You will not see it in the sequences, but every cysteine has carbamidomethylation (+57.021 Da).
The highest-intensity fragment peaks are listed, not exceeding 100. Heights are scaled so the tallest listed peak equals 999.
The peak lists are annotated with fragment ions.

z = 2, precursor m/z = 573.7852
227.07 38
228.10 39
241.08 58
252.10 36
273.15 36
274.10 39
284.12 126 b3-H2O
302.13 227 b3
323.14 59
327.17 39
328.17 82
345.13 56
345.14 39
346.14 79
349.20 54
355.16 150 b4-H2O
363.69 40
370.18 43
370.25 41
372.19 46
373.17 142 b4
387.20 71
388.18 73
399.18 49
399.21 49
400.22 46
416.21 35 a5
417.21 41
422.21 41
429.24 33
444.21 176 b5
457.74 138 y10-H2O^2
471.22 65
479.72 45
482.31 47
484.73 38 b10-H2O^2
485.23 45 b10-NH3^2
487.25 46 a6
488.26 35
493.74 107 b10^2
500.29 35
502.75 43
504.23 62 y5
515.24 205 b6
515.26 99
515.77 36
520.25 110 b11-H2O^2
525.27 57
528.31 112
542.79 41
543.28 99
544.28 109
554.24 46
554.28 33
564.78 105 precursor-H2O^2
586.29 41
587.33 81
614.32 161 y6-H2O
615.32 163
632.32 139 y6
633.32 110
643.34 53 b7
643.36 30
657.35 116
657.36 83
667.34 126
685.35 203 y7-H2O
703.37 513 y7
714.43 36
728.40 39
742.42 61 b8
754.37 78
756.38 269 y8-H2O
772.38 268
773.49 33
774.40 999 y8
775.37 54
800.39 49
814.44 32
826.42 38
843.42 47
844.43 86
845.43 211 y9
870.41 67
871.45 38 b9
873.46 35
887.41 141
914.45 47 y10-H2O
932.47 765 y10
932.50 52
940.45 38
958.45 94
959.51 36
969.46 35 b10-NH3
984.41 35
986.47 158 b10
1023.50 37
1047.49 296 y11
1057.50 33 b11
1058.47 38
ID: VDSAAAKVEDAA
Match confidence: 0.99
Mods: none | Monoisotopic mass: 1145.5564 Da | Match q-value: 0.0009 | Taxon: Flavobacterium johnsoniae | Peptide ends: one end was not made by the enzyme | Order not shown by the fragments: none

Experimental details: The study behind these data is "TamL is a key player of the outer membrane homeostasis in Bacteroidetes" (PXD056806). Taxon: Flavobacterium johnsoniae. Conditions of this sample: medium: CYE medium. Cleavage enzyme: trypsin. Run on timsTOF Pro.